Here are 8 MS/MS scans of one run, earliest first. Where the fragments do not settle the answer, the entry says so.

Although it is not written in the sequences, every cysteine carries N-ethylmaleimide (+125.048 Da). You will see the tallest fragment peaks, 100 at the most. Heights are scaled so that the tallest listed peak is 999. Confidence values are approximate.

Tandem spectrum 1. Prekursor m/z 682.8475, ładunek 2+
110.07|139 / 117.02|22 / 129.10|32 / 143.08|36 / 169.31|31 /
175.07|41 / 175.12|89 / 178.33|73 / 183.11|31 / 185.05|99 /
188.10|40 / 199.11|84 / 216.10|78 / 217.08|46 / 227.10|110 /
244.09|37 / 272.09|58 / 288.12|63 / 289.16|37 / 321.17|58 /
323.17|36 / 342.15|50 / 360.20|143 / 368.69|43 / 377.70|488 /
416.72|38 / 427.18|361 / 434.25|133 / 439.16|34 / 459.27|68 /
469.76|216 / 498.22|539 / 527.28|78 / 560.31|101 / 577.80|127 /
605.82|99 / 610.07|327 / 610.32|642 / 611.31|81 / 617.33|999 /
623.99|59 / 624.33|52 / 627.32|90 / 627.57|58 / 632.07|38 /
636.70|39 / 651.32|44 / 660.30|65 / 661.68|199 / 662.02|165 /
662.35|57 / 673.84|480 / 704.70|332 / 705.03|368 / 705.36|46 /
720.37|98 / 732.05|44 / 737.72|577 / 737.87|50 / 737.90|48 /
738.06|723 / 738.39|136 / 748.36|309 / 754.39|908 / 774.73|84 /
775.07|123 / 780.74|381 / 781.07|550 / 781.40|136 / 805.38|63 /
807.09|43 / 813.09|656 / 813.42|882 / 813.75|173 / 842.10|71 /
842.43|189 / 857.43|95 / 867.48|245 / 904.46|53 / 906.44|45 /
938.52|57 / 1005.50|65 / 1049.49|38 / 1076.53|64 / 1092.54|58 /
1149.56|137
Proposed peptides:
  [Gln->pyro-Glu]-QVTDALHGTVAGGR (prob. 99%)
Elemental formula: C57H93N19O20
Precursor error: -2.9 ppm
Peak assignments: 175.12 is y1, 289.16 is y3, 360.20 is y4, 459.27 is y5, 560.31 is y6, 617.33 is y7, 754.39 is y8, 377.70 is y8^2+, 867.48 is y9, 434.25 is y9^2+, 938.52 is y10, 469.76 is y10^2+, 527.28 is y11^2+, 577.80 is y12^2+, 427.18 is b4, 498.22 is b5, 748.36 is b7, 805.38 is b8, 906.44 is b9, 1005.50 is b10, 1076.53 is b11, 368.69 is y8-H2O^2+, 183.11 is a2, 673.84 is precursor-H2O^2+, 288.12 is internal-TDA, 110.07 is imm H

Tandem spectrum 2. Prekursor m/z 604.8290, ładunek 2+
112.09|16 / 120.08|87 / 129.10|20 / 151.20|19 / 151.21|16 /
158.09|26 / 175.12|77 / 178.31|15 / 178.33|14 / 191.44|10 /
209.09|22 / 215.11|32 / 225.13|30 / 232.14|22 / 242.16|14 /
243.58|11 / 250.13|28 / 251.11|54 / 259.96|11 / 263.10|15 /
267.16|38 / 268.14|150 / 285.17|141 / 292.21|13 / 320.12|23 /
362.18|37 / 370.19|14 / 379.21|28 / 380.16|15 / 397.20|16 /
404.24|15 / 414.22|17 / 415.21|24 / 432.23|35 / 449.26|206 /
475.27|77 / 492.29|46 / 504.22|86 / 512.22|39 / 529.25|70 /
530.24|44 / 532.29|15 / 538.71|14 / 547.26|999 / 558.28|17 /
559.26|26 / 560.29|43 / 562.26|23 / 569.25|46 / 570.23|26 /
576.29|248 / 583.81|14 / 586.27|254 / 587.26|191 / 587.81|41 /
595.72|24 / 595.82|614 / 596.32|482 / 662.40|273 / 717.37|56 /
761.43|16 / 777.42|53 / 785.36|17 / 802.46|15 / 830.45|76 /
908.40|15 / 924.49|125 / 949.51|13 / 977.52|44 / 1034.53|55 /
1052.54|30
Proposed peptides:
  QRFDGILFGR (prob. 99%)
Elemental formula: C55H85N17O14
Precursor error: -2.3 ppm
Peak assignments: 175.12 is y1, 232.14 is y2, 379.21 is y3, 492.29 is y4, 662.40 is y6, 777.42 is y7, 924.49 is y8, 285.17 is b2, 432.23 is b3, 547.26 is b4, 717.37 is b6, 830.45 is b7, 977.52 is b8, 1034.53 is b9, 158.09 is y1-NH3, 215.11 is y2-NH3, 362.18 is y3-NH3, 532.29 is y9-NH3^2+, 267.16 is b2-H2O, 268.14 is b2-NH3, 414.22 is b3-H2O, 415.21 is b3-NH3, 529.25 is b4-H2O, 530.24 is b4-NH3, 586.27 is b5-H2O, 587.26 is b5-NH3, 404.24 is a3, 802.46 is a7, 595.82 is precursor-H2O^2+, 596.32 is precursor-NH3^2+, 263.10 is internal-FD, 320.12 is internal-FDG, 112.09 is imm R-NH3, 120.08 is imm F

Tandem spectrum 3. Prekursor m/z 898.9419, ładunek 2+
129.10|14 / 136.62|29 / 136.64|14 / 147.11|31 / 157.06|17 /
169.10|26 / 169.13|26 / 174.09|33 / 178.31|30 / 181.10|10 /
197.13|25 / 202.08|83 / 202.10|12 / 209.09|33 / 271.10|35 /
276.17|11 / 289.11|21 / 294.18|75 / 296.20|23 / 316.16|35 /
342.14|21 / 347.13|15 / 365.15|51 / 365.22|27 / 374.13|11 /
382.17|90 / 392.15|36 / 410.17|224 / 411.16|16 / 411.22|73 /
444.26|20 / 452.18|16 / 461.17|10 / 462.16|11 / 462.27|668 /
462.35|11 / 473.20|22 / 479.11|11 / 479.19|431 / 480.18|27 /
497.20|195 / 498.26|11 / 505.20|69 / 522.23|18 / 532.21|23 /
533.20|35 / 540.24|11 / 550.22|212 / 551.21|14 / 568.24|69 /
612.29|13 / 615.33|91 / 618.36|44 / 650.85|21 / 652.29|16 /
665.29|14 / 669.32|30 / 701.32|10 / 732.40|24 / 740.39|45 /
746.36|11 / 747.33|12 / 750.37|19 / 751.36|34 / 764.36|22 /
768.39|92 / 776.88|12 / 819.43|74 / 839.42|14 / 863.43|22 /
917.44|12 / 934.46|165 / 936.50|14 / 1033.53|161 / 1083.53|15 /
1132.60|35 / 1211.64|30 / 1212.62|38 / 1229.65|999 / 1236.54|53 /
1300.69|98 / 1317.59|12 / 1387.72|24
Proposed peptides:
  [Gln->pyro-Glu]-QPSNSAPVVDSNGVPAFK (prob. 99%)
Elemental formula: C79H121N21O27
Precursor error: -2.7 ppm
From protein: Hsp70 protein-domain containing protein (FGENESH: predicted gene_3.284, A0A0K3CBG2)
Species: Rhodotorula toruloides
Peak assignments: 147.11 is y1, 294.18 is y2, 365.22 is y3, 462.27 is y4, 618.36 is y6, 732.40 is y7, 819.43 is y8, 934.46 is y9, 1033.53 is y10, 1132.60 is y11, 1229.65 is y12, 615.33 is y12^2+, 1300.69 is y13, 650.85 is y13^2+, 1387.72 is y14, 209.09 is b2, 410.17 is b4, 497.20 is b5, 568.24 is b6, 665.29 is b7, 764.36 is b8, 863.43 is b9, 1236.54 is b13, 129.10 is y1-H2O, 276.17 is y2-H2O, 444.26 is y4-H2O, 917.44 is y9-NH3, 1211.64 is y12-H2O, 1212.62 is y12-NH3, 392.15 is b4-H2O, 479.19 is b5-H2O, 480.18 is b5-NH3, 550.22 is b6-H2O, 551.21 is b6-NH3, 747.33 is b8-NH3, 1317.59 is b14-H2O, 181.10 is a2, 382.17 is a4, 540.24 is a6, 169.10 is internal-AP, 169.13 is internal-PV-CO, 174.09 is internal-SN-CO, 197.13 is internal-PV, 202.08 is internal-SN, 271.10 is internal-SNS-H2O, 289.11 is internal-SNS, 296.20 is internal-PVV, 316.16 is internal-PAF, 374.13 is internal-DSNG, 411.22 is internal-PVVD, 612.29 is internal-PVVDSN

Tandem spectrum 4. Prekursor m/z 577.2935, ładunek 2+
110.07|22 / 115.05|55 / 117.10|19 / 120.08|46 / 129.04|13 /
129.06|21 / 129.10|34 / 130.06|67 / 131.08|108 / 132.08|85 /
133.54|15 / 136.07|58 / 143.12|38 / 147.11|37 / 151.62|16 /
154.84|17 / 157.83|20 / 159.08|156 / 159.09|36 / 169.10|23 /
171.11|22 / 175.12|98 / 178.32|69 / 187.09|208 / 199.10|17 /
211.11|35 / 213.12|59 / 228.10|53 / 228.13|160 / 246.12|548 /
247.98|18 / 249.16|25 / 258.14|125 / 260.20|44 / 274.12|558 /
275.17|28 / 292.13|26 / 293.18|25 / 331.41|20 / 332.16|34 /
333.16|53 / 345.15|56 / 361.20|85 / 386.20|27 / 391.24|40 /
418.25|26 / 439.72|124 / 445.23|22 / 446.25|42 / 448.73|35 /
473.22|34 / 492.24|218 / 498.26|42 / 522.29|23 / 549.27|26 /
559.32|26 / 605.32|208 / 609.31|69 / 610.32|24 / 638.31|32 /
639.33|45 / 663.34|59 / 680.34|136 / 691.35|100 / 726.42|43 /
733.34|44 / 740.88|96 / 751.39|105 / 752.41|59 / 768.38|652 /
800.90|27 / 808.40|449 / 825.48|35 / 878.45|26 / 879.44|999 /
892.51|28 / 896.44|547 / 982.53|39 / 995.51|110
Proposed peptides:
  SAVQYIMWR (prob. 99%)
Elemental formula: C53H80N14O13S
Precursor error: -2.2 ppm
Peak assignments: 175.12 is y1, 361.20 is y2, 492.24 is y3, 605.32 is y4, 768.38 is y5, 896.44 is y6, 448.73 is y6^2+, 995.51 is y7, 498.26 is y7^2+, 159.08 is b2, 258.14 is b3, 386.20 is b4, 549.27 is b5, 131.08 is a2, 136.07 is imm Y, 159.09 is imm W

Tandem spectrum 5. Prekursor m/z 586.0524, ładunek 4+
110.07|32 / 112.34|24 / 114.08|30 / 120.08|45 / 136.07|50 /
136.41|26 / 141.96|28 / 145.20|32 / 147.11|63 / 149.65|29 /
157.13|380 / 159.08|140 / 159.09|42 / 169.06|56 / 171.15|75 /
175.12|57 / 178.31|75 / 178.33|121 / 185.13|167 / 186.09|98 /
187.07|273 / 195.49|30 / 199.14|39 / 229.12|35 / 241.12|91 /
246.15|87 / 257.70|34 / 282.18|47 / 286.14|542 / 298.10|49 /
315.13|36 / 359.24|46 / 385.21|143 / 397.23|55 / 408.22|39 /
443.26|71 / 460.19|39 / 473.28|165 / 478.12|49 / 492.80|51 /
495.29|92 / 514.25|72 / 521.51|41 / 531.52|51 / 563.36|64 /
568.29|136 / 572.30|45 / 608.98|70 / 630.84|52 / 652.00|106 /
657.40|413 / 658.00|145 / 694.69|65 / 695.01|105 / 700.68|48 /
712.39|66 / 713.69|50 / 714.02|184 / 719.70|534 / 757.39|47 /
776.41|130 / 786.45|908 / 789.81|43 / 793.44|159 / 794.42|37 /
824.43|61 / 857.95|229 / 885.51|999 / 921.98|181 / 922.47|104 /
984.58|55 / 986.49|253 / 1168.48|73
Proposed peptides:
  ALGQEQYQYRDPVTEFLRK (prob. 60%)
  AIGQEQYQYRDPVTEFLRK (prob. 35%)
Mass alone cannot separate the I and L versions.
Peak assignments under the best match: 147.11 is y1, 563.36 is y4, 282.18 is y4^2+, 793.44 is y6, 397.23 is y6^2+, 495.29 is y8^2+, 630.84 is y10^2+, 712.39 is y11^2+, 776.41 is y12^2+, 857.95 is y13^2+, 572.30 is y13^3+, 921.98 is y14^2+, 986.49 is y15^2+, 658.00 is y15^3+, 700.68 is y16^3+, 719.70 is y17^3+, 757.39 is y18^3+, 568.29 is y18^4+, 185.13 is b2, 157.13 is a2, 315.13 is internal-GQE, 120.08 is imm F, 136.07 is imm Y

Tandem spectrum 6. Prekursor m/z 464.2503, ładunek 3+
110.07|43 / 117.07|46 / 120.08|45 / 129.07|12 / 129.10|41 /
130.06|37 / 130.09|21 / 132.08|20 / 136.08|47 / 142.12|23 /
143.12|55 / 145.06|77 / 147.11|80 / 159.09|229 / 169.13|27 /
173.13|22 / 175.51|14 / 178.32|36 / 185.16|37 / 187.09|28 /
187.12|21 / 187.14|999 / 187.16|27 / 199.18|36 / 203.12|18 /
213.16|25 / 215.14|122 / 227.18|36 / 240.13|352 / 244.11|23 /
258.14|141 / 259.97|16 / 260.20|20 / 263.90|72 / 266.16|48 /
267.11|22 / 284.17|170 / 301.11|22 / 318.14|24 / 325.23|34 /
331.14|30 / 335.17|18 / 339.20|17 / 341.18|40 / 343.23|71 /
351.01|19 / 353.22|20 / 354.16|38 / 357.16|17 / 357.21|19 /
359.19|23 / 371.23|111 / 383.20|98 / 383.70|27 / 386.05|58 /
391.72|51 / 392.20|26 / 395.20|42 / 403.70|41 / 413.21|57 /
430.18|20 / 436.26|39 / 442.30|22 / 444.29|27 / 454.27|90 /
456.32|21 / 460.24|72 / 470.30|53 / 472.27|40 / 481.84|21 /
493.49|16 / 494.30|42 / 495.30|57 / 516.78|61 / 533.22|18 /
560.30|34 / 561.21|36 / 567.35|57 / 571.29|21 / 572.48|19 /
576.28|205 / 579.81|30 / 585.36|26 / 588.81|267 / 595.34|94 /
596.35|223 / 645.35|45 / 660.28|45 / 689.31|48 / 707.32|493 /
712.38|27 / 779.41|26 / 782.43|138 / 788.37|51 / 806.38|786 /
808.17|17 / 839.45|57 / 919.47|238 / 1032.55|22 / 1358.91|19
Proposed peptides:
  TLGSLIVMYEHK (prob. 99%)
Elemental formula: C63H103N15O18S
Precursor error: -2.6 ppm
Peak assignments: 147.11 is y1, 284.17 is y2, 413.21 is y3, 576.28 is y4, 707.32 is y5, 354.16 is y5^2+, 806.38 is y6, 403.70 is y6^2+, 919.47 is y7, 460.24 is y7^2+, 1032.55 is y8, 516.78 is y8^2+, 560.30 is y9^2+, 588.81 is y10^2+, 645.35 is y11^2+, 215.14 is b2, 359.19 is b4, 472.27 is b5, 585.36 is b6, 129.10 is y1-H2O, 130.09 is y1-NH3, 266.16 is y2-H2O, 395.20 is y3-H2O, 689.31 is y5-H2O, 788.37 is y6-H2O, 579.81 is y10-H2O^2+, 341.18 is b4-H2O, 454.27 is b5-H2O, 567.35 is b6-H2O, 187.14 is a2, 117.07 is internal-GS-CO, 145.06 is internal-GS, 185.16 is internal-IV-CO, 199.18 is internal-LI-CO, 213.16 is internal-IV, 227.18 is internal-LI, 240.13 is internal-LGS-H2O, 258.14 is internal-LGS, 267.11 is internal-EH, 371.23 is internal-LGSL, 561.21 is internal-MYEH, 110.07 is imm H, 136.08 is imm Y

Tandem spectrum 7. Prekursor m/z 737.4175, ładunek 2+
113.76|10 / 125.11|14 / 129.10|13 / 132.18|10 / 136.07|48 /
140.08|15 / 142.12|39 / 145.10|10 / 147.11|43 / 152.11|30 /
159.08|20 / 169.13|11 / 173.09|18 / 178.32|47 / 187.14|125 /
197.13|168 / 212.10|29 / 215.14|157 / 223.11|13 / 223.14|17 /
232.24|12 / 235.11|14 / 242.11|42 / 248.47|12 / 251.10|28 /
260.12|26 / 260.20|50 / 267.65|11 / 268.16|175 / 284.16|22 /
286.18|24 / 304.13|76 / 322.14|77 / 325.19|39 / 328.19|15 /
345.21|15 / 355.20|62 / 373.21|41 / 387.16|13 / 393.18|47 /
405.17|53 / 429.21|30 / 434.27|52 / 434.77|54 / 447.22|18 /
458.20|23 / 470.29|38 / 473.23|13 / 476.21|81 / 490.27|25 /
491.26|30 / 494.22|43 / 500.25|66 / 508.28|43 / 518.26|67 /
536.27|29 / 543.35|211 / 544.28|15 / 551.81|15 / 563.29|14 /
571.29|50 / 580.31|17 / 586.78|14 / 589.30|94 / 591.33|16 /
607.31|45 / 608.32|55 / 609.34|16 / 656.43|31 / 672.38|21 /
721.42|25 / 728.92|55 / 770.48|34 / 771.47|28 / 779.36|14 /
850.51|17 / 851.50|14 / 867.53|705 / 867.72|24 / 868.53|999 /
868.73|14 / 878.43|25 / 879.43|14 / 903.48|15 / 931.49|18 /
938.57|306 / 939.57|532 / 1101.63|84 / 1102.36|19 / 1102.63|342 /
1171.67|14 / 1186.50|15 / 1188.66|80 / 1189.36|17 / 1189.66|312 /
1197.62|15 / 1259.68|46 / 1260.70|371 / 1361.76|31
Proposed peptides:
  LTASYAPNLPSVLK (prob. 99%)
Elemental formula: C68H112N16O20
Precursor error: -2.3 ppm
Peak assignments: 147.11 is y1, 260.20 is y2, 543.35 is y5, 656.43 is y6, 770.48 is y7, 867.53 is y8, 434.27 is y8^2+, 938.57 is y9, 1101.63 is y10, 1188.66 is y11, 1259.68 is y12, 215.14 is b2, 286.18 is b3, 373.21 is b4, 536.27 is b5, 607.31 is b6, 931.49 is b9, 129.10 is y1-H2O, 850.51 is y8-NH3, 197.13 is b2-H2O, 268.16 is b3-H2O, 355.20 is b4-H2O, 518.26 is b5-H2O, 589.30 is b6-H2O, 1197.62 is b12-NH3, 187.14 is a2, 345.21 is a4, 508.28 is a5, 728.92 is precursor-NH3^2+, 242.11 is internal-TAS-H2O, 260.12 is internal-TAS, 284.16 is internal-PSV, 304.13 is internal-ASY-H2O, 322.14 is internal-ASY, 325.19 is internal-PNL, 393.18 is internal-ASYA, 136.07 is imm Y, 434.77 is y8^2+ 13C

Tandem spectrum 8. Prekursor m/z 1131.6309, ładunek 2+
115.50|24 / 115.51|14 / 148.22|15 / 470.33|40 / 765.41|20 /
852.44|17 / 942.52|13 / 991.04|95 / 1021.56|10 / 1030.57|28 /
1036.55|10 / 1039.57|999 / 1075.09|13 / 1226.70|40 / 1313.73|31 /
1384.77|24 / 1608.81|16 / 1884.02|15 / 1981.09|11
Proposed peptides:
  LAPPPSTTLASPSAATDLTPLLK (prob. 90%)
Elemental formula: C102H172N24O33
Precursor error: -2.0 ppm
Peak assignments: 470.33 is y4, 1226.70 is y12, 1313.73 is y13, 1384.77 is y14, 1884.02 is y19, 942.52 is y19^2+, 1981.09 is y20, 991.04 is y20^2+, 1039.57 is y21^2+, 1075.09 is y22^2+, 765.41 is b8, 1036.55 is b11, 1030.57 is y21-H2O^2+

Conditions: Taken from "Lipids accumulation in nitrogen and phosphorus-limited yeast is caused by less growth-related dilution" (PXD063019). The study covers Yarrowia lipolytica and Rhodotorula toruloides. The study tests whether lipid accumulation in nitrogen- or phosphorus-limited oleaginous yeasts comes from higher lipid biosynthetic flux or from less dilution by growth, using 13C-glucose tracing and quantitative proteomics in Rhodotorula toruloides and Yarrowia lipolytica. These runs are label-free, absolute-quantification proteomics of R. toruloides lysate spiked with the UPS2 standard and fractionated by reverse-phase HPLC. Sample details: strain: IFO0880; material: cells; method: label-free data-dependent acquisition, Orbitrap Fusion Lumos. Enzymatic digestion was performed using trypsin. Fragmented using HCD.